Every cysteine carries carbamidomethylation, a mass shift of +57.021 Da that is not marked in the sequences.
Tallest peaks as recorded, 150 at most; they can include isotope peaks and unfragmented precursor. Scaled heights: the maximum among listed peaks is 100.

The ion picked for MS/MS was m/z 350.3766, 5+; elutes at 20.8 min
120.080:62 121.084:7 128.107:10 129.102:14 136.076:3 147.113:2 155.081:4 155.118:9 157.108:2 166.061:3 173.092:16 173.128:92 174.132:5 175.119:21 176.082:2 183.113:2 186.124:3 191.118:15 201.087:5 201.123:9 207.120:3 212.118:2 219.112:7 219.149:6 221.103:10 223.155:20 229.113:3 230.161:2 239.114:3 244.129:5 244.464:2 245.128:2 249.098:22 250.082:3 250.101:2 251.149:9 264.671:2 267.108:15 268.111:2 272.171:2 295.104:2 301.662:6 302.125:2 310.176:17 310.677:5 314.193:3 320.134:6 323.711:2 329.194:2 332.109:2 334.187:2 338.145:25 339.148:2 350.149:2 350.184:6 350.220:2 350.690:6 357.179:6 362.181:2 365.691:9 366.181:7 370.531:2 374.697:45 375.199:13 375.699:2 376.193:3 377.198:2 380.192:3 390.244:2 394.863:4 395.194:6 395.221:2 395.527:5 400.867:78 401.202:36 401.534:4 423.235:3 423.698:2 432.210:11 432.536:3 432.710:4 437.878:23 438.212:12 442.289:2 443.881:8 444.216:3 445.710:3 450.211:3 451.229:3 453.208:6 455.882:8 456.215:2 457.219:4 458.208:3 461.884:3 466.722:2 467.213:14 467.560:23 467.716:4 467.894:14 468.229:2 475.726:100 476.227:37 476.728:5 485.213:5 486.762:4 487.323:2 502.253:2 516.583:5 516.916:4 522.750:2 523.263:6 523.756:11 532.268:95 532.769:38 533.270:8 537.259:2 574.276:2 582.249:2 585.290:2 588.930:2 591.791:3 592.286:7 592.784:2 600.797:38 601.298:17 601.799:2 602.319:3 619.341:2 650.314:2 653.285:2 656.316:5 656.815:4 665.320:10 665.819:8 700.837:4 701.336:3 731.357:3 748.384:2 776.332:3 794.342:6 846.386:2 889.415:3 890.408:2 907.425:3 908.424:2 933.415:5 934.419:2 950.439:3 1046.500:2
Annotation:
imm F 120.080
imm F iso1 121.084
y1-H2O 157.108
internal-AE-CO 173.092
a2 173.128
a2 iso1 174.132
y1 175.119
b2-H2O 183.113
internal-FA-CO 191.118
internal-AE 201.087
b2 201.123
y4^3+ 207.120
internal-FA 219.112
internal-HI-CO 223.155
y3^2+ 230.161
internal-EH-CO 239.114
internal-EH-H2O 249.098
internal-EH-H2O iso1 250.101
internal-HI 251.149
internal-EH 267.108
internal-EH iso1 268.111
y4-NH3^2+ 301.662
y4^2+ 310.176
y4^2+ iso1 310.677
y2-NH3 314.193
internal-AEH-H2O 320.134
internal-SDE 332.109
internal-AEH 338.145
internal-AEH iso1 339.148
internal-EHI-H2O 362.181
y5-H2O^2+ 365.691
y5-NH3^2+ 366.181
y5^2+ 374.697
y5^2+ iso1 375.199
y5^2+ iso2 375.699
internal-EHI 380.192
y9^3+ 400.867
y9^3+ iso1 401.202
y9^3+ iso2 401.534
y6-NH3^2+ 423.698
y6^2+ 432.210
y6^2+ iso1 432.710
y3-NH3 442.289
y10^3+ 443.881
y10^3+ iso1 444.216
internal-AEHI 451.229
internal-HISD 453.208
y7-H2O^2+ 466.722
y7-NH3^2+ 467.213
y11^3+ 467.560
y7-NH3^2+ iso1 467.716
y11^3+ iso1 467.894
y11^3+ iso2 468.229
y7^2+ 475.726
y7^2+ iso1 476.227
y7^2+ iso2 476.728
internal-FAEH 485.213
y12^3+ 516.583
y12^3+ iso1 516.916
y8-H2O^2+ 523.263
y8-NH3^2+ 523.756
y8^2+ 532.268
y8^2+ iso1 532.769
y8^2+ iso2 533.270
internal-ECKR 574.276
y9-H2O^2+ 591.791
y9-NH3^2+ 592.286
y9-NH3^2+ iso1 592.784
y9^2+ 600.797
y9^2+ iso1 601.298
y9^2+ iso2 601.799
y4-NH3 602.319
y4 619.341
y10-H2O^2+ 656.316
y10-H2O^2+ iso1 656.815
y10^2+ 665.320
y10^2+ iso1 665.819
y11^2+ 700.837
y11^2+ iso1 701.336
y5-NH3 731.357
y5 748.384
y6-NH3 846.386
y7-NH3 933.415
y7-NH3 iso1 934.419
y7 950.439
y8-NH3 1046.500
Proposed peptide: TVFAEHISDECKRR [very high, 99%]
PTMs: only the fixed ones | Precursor error: -0.3 ppm | Share of listed intensity explained: 81% | Backbone bonds with an ion: 11 of 13 | Protein match: Large ribosomal subunit protein uL3 (RPL3, P39023) | Position in protein: 104-117 | Residues whose order the peaks leave open: T1-V2, K12-R13

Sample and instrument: Taxon: Homo sapiens. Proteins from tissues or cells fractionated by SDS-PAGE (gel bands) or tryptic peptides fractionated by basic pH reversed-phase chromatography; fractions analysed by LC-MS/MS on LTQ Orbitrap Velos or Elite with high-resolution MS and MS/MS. Sample details: clinical group: histologically normal; time: fetal; material: testis; extract: basic reversed-phase peptide fractionation; method: basic reversed-phase fractionation, LTQ Orbitrap Elite; fraction: 23. Cleaved with trypsin. Fragmented by HCD.